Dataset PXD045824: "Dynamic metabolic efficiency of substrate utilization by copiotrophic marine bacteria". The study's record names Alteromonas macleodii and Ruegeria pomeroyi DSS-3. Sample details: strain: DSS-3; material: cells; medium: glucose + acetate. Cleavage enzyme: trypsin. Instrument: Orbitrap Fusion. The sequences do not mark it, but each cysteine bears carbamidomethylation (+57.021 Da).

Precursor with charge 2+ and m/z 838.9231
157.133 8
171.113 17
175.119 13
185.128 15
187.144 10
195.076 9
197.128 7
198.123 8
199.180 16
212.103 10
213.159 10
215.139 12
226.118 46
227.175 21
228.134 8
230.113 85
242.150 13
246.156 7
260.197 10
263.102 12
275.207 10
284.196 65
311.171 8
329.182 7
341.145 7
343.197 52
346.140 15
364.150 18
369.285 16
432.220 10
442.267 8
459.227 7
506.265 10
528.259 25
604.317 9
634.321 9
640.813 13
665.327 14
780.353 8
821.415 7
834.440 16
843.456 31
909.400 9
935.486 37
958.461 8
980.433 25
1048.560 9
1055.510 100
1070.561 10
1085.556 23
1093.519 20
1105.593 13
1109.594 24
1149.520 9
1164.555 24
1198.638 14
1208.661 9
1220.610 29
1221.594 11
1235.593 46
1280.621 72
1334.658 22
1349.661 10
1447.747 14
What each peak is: y2 +KK 275.21 | y6 665.33 | y7 +D 780.35 | y8 +E 909.40 | y9 +A 980.43 | y10 +L 1093.52 | y11 +A 1164.56 | y12 +A 1235.59 | y13 +V 1334.66 | y14 +L 1447.75 | b2 +TQ 230.11 | b3 +L 343.20 | b4 +V 442.27 | b2-H2O 212.10 | int VAA 242.15 | int LVA 284.20
Proposed sequence: TQLVAALAEDMGSDKK (90%)
Elemental formula: C70H121N19O26S
Theoretical neutral mass: 1675.8451 Da
Precursor error: -8.0 ppm
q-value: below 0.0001
From protein: DNA-binding protein HU (hup, Q5LM20)
Position in protein: 4-19
Species: Ruegeria pomeroyi